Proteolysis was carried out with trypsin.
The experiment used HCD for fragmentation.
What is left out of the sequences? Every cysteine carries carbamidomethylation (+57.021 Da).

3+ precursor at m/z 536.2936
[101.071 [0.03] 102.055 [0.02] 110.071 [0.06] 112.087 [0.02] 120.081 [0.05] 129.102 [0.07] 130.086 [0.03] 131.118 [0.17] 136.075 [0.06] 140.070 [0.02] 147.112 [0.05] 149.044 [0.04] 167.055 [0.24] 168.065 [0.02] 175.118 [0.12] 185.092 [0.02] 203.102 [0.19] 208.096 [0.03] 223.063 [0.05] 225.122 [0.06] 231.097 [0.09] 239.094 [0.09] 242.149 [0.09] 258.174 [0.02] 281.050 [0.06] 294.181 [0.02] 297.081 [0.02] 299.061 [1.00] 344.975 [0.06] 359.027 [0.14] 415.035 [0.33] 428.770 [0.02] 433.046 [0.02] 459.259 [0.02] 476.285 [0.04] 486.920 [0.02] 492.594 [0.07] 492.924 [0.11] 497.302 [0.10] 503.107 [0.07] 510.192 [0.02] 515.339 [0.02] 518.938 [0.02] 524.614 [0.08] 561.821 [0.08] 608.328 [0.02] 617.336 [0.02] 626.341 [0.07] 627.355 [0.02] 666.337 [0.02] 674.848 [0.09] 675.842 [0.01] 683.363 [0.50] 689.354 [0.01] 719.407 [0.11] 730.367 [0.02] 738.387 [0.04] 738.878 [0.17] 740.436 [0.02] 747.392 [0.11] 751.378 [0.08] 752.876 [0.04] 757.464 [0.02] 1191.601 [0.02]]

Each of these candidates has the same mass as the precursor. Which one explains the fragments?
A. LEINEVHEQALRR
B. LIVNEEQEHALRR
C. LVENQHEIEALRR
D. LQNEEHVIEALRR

D. b and y ion matches: 5 for A, 4 for B, 5 for C and 11 for D.

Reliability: almost certain
Labelled peaks: 175.118 y1+, 515.339 y4+, 258.174 y4++, 757.464 y6+, 428.770 y7++, 497.302 y8++, 561.821 y9++, 626.341 y10++, 683.363 y11++, 747.392 y12++, 242.149 b2+, 627.355 y5-NH3+, 740.436 y6-NH3+, 617.336 y10-H2O++, 674.848 y11-NH3++, 738.387 y12-H2O++, 738.878 y12-NH3++, 225.122 b2-NH3+, 510.192 NEEH internal, 101.071 immonium Q, 102.055 immonium E, 110.071 immonium H, 112.087 immonium R-NH3